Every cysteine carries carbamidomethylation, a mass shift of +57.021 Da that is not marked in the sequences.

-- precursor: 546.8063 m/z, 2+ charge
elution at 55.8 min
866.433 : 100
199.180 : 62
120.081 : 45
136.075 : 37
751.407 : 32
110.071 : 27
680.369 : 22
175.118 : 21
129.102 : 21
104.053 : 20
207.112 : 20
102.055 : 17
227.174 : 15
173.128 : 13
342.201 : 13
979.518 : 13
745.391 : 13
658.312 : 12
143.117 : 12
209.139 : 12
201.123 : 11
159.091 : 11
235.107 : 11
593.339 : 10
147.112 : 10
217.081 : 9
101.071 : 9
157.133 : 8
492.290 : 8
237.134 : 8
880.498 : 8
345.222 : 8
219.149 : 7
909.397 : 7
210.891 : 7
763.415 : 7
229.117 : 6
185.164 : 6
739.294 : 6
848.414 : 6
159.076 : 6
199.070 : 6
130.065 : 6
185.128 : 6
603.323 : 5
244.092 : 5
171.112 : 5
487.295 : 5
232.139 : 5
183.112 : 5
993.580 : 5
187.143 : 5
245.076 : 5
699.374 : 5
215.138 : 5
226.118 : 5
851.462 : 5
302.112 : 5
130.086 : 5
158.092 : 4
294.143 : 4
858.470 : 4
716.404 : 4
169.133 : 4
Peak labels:
y8 866.433
a2 199.180
imm(F) 120.081
y7 751.407
y6 680.369
y1 175.118
b2 227.174
b3 342.201
y9 979.518
internal IG-28 143.117
internal LD-28 201.123
y5 593.339
y4 492.290
y3 345.222
internal LD 229.117
internal AS 159.076
internal IG 171.112
y2 232.139
y1-17 158.092
Best match: LLDASTFIGR (prob. 99%)
Mods: none
Cleavages seen: 9 of 9
Protein match: Adenylosuccinate lyase (LOC116302052, A0A6P8IJY9)
Location: 442-451
Residues whose order the peaks leave open: none

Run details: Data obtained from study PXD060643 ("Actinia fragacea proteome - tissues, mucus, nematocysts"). The origin of the sample is Actinia fragacea. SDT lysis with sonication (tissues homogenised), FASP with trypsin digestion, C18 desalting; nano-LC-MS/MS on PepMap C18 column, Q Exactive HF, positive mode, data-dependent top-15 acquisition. Proteolytic enzyme: trypsin. Tandem mass spectra were obtained on Q Exactive HF.